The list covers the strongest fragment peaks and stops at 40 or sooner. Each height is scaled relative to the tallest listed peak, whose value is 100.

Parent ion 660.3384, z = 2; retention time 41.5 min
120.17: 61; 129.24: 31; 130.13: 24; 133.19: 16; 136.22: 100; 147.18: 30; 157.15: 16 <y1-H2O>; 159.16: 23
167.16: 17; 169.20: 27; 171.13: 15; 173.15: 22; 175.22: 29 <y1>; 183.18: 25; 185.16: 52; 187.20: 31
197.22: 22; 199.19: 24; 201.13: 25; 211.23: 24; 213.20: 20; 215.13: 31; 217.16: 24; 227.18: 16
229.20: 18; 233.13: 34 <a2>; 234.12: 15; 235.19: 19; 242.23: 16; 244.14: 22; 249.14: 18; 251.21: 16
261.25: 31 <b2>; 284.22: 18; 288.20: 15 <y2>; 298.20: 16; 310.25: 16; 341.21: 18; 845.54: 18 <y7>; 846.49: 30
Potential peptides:
1) EMITPLMSELR (toss-up, 55%)
Neutral mass: 1318.662 Da

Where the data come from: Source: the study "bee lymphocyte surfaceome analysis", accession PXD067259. Organism: Apis mellifera. Protein digestion was performed with trypsin. Acquired on Orbitrap Exploris 240 with HCD. Low-resolution MS/MS; allow 0.5 m/z on fragment masses.